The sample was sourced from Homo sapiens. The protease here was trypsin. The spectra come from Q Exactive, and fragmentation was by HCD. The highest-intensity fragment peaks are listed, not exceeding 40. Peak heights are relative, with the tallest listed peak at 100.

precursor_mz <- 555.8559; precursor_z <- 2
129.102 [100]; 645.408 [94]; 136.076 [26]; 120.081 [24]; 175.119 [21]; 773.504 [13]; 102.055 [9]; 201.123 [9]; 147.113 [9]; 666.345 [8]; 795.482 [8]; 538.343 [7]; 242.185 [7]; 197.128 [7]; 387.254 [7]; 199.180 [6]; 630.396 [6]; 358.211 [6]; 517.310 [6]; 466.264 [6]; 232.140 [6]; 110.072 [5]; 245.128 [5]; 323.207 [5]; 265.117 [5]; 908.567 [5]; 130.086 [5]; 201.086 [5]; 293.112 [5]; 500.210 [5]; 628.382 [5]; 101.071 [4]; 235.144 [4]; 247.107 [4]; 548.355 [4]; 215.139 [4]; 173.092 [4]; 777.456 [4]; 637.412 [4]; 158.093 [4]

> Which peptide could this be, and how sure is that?
[-17.0265]-QIIKPFILR, probability 99%

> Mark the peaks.
* 175.12 = y1
* 548.36 = y4
* 645.41 = y5
* 323.21 = y5²⁺
* 773.50 = y6
* 387.25 = y6²⁺
* 158.09 = y1-NH3
* 628.38 = y5-NH3
* 197.13 = a2
* 358.21 = int. PFI
* 101.07 = immonium Q
* 120.08 = immonium F
Likely co-fragmented peptide: GGSYVYELSAVLIHR/3 at m/z 555.30, with y4 538.34, y5 637.41, y7 795.48, y8 908.57